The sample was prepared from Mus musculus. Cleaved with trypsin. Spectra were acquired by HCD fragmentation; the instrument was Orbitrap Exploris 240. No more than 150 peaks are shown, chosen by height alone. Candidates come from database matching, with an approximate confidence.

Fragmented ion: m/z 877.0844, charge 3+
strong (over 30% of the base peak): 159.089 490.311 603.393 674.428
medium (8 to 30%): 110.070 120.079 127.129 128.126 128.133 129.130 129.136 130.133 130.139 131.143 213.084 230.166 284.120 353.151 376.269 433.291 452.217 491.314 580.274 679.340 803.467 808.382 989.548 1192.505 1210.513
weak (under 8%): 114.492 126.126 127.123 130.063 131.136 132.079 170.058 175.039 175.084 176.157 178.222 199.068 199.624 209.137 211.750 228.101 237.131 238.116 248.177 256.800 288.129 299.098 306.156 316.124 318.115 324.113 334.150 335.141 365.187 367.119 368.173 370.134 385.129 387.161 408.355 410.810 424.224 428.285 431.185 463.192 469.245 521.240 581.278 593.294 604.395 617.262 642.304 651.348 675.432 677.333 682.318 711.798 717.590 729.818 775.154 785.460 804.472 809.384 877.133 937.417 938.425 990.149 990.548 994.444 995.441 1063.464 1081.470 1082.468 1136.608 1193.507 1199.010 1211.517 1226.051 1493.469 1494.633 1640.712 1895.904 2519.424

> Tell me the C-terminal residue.
K (lysine).

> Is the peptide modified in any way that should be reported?
Yes. Present: a TMT 6/10/11-plex tag on K22.

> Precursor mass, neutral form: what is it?
2628.231 Da [(m/z − 1.00728) × 3].

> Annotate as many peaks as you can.
mz,ion
490.311,y3
674.428,y5
603.393,y4
159.089,imm(W)
130.139,reporter ion
433.291,y2
128.133,reporter ion
803.467,y6
284.120,internal PDA
679.340,b6
213.084,internal PD
580.274,b5
230.166,cleaved tag
353.151,b3
491.314,y3 M+1
129.130,reporter ion
1210.513,b11
128.126,reporter ion
129.136,reporter ion
376.269,y1
452.217,b4
131.143,reporter ion
120.079,imm(F)
127.129,reporter ion
130.133,reporter ion
808.382,b7
1192.505,b11-H2O
989.548,y7
110.070,imm(H)
675.432,y5 M+1
316.124,internal WE
126.126,reporter ion
1211.517,b11 M+1
604.395,y4 M+1
937.417,b8
804.472,y6 M+1
127.123,reporter ion
1063.464,b10-H2O
131.136,reporter ion
431.185,internal PDAF
335.141,b3-H2O
237.131,internal HV
334.150,internal FW
306.156,internal FW-CO
199.068,b2-NH3
1136.608,y8
994.444,b9
365.187,internal QHV
785.460,y6-H2O
1193.507,b11-H2O M+1
387.161,internal WEA
1082.468,b10 M+1
651.348,a6
424.224,a4
1081.470,b10
288.129,internal WE-CO
809.384,b7 M+1
463.192,internal FWE
938.425,b8 M+1
995.441,b9 M+1
711.798,b13²⁺
581.278,b5 M+1
990.548,y7 M+1
617.262,internal PDAFW
209.137,internal HV-CO

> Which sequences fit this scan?
1) SQHVQVEEGSEPDAFWEALGGK(tmt) | 99%

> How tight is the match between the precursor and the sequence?
We calculate m/z 877.0959, so the error is -13.1 ppm.

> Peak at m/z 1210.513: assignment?
It is b11 at m/z 1210.513: the first 11 residues (SQHVQVEEGSE), charge 1+.

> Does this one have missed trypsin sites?
None were missed.

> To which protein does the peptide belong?
Gelsolin (Gsn, P13020), residues 625 to 646.